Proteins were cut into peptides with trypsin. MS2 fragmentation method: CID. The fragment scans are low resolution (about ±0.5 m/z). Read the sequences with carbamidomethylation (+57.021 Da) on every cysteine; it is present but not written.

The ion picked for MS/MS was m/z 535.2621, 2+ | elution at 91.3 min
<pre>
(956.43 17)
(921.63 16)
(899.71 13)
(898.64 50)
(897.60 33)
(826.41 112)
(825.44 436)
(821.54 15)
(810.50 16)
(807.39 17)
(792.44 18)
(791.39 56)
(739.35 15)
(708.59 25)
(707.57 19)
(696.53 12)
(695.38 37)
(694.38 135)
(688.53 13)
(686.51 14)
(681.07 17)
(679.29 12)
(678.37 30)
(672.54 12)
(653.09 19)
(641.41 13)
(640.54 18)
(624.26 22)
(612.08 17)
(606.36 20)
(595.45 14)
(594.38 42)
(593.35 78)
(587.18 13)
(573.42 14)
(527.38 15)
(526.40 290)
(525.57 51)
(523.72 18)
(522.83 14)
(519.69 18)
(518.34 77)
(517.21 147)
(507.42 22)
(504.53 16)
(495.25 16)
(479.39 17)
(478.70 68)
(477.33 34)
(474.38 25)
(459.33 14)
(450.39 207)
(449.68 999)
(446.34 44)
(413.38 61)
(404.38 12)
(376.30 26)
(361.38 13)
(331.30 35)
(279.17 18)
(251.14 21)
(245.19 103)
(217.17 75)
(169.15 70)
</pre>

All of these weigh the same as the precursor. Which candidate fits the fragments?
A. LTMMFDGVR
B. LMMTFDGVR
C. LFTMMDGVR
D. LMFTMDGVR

Result: B, LMMTFDGVR. Matches among the b and y ions: 8 for A, 13 for B, 7 for C and 10 for D.

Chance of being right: 0.99
Ions assigned:
y3+: 331.30
y4+: 446.34
y5+: 593.35
y6+: 694.38
y7+: 825.44
y7++: 413.38
y8++: 478.70
b2+: 245.19
b3+: 376.30
b4+: 477.33
b5+: 624.26
a2+: 217.17
parent-H2O++: 526.40
y6+ M+1: 695.38
y7+ M+1: 826.41